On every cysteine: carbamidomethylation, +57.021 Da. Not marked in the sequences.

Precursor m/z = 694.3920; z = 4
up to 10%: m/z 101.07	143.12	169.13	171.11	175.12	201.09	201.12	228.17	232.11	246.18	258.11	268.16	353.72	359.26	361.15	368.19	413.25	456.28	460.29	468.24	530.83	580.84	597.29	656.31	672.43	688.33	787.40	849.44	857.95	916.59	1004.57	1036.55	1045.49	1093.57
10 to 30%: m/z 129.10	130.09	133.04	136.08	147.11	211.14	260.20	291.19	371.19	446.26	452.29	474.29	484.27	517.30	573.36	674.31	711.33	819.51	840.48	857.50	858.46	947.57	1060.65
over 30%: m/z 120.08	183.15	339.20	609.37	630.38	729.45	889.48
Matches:
* LKGNPVPIQLPIGAEENFQGVVDLVK (99%)
Chemical formula: C127H208N32O37
Calculated mass: 2773.5378 Da
Measured neutral mass: 2773.539 Da
Matched peaks: y7 (729.45), immonium F (120.08), PIQ internal (339.20), b6 (609.37), PI-28 internal (183.15), b9 (947.57), y4 (474.29), y1 (147.11), y1-18 (129.10), y5 (573.36), b10 (1060.65), PI internal (211.14), y8-17 (840.48), PIQL internal (452.29), IGAE internal (371.19), y16^2+ isotope (858.46), b8 (819.51), y8 (857.50), y1-17 (130.09), immonium Q (101.07), y16^2+ (857.95), b4 (413.25), y2 (246.18), PIGAE internal (468.24), IG internal (171.11), PIGAEE internal (597.29), y3 (359.26), GAE internal (258.11), PIG internal (268.16), y16-17^2+ (849.44), y9 (1004.57), b7^2+ (353.72), y6 (672.43), b10^2+ (530.83), IG-28 internal (143.12), y4-18 (456.28), AE internal (201.09), GNPV internal (368.19), y2-18 (228.17)

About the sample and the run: Sample details: organism: microbial mat metagenome (Epsilon- and Gammaproteobacteria); material: filamentous microbial biofilm; setting: shallow-water marine gas vent, about 3 m depth; extract: total protein, Laemmli buffer and urea, in-gel trypsin digest; method: label-free nanoLC-MS/MS, C18, Q Exactive HF, data-dependent acquisition. Enzyme used for proteolysis: trypsin.